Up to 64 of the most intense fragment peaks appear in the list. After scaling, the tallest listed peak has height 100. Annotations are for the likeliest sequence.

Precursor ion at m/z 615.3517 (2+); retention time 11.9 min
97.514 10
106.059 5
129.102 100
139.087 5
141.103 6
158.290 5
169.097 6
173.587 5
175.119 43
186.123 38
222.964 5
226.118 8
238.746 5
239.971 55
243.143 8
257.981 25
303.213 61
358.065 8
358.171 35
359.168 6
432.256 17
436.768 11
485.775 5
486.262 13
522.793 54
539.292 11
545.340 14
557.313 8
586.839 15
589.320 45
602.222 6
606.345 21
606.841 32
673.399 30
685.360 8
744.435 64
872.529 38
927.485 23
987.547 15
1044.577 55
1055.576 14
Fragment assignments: 175.119 y1 | 303.213 y2 | 432.256 y3 | 545.340 y4 | 673.399 y5 | 744.435 y6 | 872.529 y7 | 436.768 y7++ | 987.547 y8 | 1044.577 y9 | 522.793 y9++ | 586.839 y10++ | 186.123 b2 | 243.143 b3 | 358.171 b4 | 486.262 b5 | 685.360 b7 | 927.485 b9 | 1055.576 b10 | 169.097 b2-NH3 | 226.118 b3-NH3 | 539.292 b6-H2O | 606.345 p-H2O++ | 606.841 p-NH3++
Interpretation: GKGDKAQIEKR
Chance of being right: 0.99
PTMs: none | Formula: C51H92N18O17 | Calculated monoisotopic mass: 1228.6888 Da | Bond coverage: 10 of 10 | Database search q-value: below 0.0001 | Taxon: Homo sapiens | Order taken from the database: none

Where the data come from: Species listed for the study: Homo sapiens and Mus musculus. The protein sample was treated with trypsin for digestion. MS used: Q Exactive.